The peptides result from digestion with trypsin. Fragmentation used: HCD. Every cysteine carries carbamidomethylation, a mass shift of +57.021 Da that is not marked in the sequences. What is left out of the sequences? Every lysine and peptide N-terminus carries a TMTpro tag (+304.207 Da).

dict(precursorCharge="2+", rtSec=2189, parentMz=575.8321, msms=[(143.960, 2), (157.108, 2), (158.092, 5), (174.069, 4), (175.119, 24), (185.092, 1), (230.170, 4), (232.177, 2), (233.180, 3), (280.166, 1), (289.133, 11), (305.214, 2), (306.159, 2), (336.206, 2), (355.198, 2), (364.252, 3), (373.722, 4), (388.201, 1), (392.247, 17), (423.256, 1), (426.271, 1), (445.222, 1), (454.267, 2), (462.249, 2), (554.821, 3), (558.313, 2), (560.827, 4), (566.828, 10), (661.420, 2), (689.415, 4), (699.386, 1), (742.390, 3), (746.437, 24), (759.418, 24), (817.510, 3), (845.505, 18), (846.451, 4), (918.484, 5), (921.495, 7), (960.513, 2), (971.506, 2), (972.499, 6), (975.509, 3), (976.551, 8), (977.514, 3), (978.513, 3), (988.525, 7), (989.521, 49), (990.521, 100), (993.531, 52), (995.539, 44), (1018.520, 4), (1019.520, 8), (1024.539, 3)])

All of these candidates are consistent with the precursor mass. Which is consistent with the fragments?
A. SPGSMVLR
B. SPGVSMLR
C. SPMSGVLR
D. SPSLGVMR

D (SPSLGVMR).

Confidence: 98%
Fragment annotation: 175.119 y1; 306.159 y2; 462.249 y4; 759.418 y7; 392.247 b1; 689.415 b4; 746.437 b5; 845.505 b6; 976.551 b7; 157.108 y1-H2O; 158.092 y1-NH3; 289.133 y2-NH3; 388.201 y3-NH3; 445.222 y4-NH3; 742.390 y7-NH3; 364.252 a1; 661.420 a4; 817.510 a6; 566.828 prec-H2O^2+; 355.198 internal-PSLG; 454.267 internal-PSLGV; 305.214 whole tag